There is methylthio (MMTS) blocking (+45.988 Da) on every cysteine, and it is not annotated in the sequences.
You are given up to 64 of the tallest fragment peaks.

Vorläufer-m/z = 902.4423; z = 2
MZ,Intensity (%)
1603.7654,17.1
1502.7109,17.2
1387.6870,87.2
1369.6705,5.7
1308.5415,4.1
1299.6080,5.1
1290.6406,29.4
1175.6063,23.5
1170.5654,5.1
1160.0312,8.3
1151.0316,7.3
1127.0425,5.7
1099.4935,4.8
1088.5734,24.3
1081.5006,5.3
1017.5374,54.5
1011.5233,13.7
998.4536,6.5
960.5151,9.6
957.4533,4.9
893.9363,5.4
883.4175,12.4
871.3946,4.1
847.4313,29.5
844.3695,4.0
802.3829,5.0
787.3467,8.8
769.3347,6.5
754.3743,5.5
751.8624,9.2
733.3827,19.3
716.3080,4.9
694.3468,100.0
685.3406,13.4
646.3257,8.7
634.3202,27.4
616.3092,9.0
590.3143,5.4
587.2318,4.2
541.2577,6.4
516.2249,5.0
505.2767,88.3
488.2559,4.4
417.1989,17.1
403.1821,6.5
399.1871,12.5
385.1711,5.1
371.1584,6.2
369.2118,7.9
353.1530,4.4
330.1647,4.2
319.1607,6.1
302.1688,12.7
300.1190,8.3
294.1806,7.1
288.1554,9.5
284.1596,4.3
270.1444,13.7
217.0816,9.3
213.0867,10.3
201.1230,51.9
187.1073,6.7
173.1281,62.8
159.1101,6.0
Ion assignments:
  294.1806 y2
  505.2767 y4
  634.3202 y5
  733.3827 y6
  847.4313 y7
  960.5151 y8
  1017.5374 y9
  1088.5734 y10
  1175.6063 y11
  1290.6406 y12
  1387.6870 y13
  694.3468 y13²⁺
  1502.7109 y14
  751.8624 y14²⁺
  1603.7654 y15
  802.3829 y15²⁺
  201.1230 b2
  302.1688 b3
  417.1989 b4
  716.3080 b7
  787.3467 b8
  844.3695 b9
  957.4533 b10
  1170.5654 b12
  1299.6080 b13
  488.2559 y4-NH3
  616.3092 y5-H2O
  1369.6705 y13-H2O
  685.3406 y13-H2O²⁺
  284.1596 b3-H2O
  399.1871 b4-H2O
  769.3347 b8-H2O
  173.1281 a2
  893.9363 prec-NH3²⁺
  213.0867 internal-DP
  217.0816 internal-TD
  300.1190 internal-PDS
  330.1647 internal-ITD
  371.1584 internal-PDSA
Best candidate: SITDPDSAGLNVEPNFK, 99%
Error: +0.8 ppm
Bond coverage: 13 of 16

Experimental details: Organism: Paramecium triaurelia. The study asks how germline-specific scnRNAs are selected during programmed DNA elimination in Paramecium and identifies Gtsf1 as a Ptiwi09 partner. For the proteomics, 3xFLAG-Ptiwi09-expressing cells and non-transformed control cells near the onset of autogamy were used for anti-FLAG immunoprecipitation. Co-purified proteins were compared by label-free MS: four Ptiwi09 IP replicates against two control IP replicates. The sample: strain: 51; material: whole cells; time: about 1.5 h before onset of autogamy; extract: anti-FLAG immunoprecipitation. The protease used was trypsin. Instrument: LTQ Orbitrap Elite.